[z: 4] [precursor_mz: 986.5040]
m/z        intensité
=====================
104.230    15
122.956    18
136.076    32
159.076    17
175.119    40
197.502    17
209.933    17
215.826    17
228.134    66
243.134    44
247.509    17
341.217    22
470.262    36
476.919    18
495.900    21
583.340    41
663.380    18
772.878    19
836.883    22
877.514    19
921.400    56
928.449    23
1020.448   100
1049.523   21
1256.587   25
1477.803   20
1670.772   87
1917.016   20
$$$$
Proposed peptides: {"GAVLELISTEQKYETAIEIALGASAQHVVTDDEQSAR": "90%"}
Modified residues: none
Chemical formula: C169H276N46O62
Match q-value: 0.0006
From protein: Chromosome partition protein Smc (smc, P51834)
Marked peaks: [(1020.448, "y9"), (1670.772, "y16"), (228.134, "b3"), (921.400, "y8"), (243.134, "internal-LE"), (583.340, "b6"), (175.119, "y1"), (470.262, "b5"), (136.076, "Imm-Y"), (1256.587, "y11"), (341.217, "b4"), (159.076, "internal-AS")]

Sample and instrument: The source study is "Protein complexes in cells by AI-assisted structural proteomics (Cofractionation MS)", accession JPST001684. The sample under study is from Bacillus subtilis subsp. subtilis str. 168. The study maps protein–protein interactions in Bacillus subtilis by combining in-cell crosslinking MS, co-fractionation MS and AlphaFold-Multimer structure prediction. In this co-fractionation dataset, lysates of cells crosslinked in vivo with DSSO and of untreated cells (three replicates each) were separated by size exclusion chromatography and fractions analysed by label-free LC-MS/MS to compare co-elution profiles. Sample details: strain: 168. Enzymatic digestion was performed using trypsin. Measurements were performed with Q Exactive as the instrument.